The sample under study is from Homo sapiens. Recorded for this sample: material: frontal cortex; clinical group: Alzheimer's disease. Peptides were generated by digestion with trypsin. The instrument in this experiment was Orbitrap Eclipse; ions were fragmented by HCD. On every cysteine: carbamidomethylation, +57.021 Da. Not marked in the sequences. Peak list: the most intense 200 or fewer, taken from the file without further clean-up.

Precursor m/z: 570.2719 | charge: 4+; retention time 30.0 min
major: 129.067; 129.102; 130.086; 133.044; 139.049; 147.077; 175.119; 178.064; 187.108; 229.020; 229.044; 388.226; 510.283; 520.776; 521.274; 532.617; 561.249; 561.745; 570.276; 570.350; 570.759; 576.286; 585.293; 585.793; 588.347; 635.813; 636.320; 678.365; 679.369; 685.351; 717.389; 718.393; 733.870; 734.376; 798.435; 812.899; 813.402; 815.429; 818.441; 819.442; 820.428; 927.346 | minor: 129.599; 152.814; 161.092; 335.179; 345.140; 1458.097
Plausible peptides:
1. SSTSSSVGTDVTEGPAHPAPHTR 90%
Modifications: none
Molecular formula: C93H148N30O37
Cleavages seen: 8 of 22
Species: Homo sapiens
What each peak is:
* 147.077 = a2
* 175.119 = y1
* 187.108 = int. SV
* 345.140 = b4-H2O
* 510.283 = y4
* 520.776 = y10²⁺
* 521.274 = y10²⁺+i
* 570.276 = p⁴⁺
* 576.286 = y11-H2O²⁺
* 585.293 = y11²⁺
* 585.793 = y11²⁺+i
* 635.813 = y12²⁺
* 636.320 = y12²⁺+i
* 678.365 = y6
* 679.369 = y6+i
* 685.351 = y13²⁺
* 733.870 = y14-H2O²⁺
* 734.376 = y14-H2O²⁺+i
* 812.899 = y16-H2O²⁺
* 813.402 = y16-H2O²⁺+i
* 815.429 = y7